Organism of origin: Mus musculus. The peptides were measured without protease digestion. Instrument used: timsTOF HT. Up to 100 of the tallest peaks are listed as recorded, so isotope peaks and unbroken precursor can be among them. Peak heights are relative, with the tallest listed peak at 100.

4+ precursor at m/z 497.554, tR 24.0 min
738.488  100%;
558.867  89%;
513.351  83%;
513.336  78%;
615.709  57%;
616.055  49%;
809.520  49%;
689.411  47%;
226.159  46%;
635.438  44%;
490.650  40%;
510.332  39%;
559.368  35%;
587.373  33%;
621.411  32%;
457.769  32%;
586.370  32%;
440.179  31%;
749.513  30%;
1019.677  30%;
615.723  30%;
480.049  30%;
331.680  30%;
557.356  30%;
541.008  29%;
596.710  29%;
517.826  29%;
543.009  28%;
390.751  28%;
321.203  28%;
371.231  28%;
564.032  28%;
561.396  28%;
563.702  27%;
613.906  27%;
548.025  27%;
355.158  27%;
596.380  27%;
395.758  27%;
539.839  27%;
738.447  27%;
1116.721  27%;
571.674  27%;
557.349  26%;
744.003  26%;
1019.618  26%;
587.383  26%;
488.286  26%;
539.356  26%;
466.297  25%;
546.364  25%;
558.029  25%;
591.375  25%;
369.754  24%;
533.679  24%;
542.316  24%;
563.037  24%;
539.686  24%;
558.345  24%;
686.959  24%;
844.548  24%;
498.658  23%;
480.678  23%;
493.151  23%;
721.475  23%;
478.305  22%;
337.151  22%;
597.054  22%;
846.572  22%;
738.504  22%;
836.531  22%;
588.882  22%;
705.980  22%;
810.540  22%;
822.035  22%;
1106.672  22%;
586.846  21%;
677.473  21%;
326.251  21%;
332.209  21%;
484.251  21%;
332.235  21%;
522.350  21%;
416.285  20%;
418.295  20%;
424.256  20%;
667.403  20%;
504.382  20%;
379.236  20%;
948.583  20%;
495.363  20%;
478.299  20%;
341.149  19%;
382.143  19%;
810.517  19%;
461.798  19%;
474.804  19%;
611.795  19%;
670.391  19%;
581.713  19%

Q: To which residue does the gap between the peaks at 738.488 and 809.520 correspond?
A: The gap amounts to 71.032; the matching residue is alanine (A) at residue mass 71.037.

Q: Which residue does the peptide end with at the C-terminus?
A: G (glycine).

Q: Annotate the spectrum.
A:
416.285 y4+
513.336 y5+ +P
738.488 y7+ +PK
369.754 y7++
809.520 y8+ +A
1019.677 y10+ +PL
510.332 y10++
1116.721 y11+ +P
558.867 y11++
686.959 y13++ +KK
586.370 y17+++
721.475 y7-NH3+
355.158 b4-H2O+
371.231 internal-ELK
379.236 internal-PPLA
559.368 y11++ isotope
810.517 y8+ isotope

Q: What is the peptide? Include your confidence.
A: {"[+42.0106]-TSAAELKKPPLAPKPKLVG": "very strong"}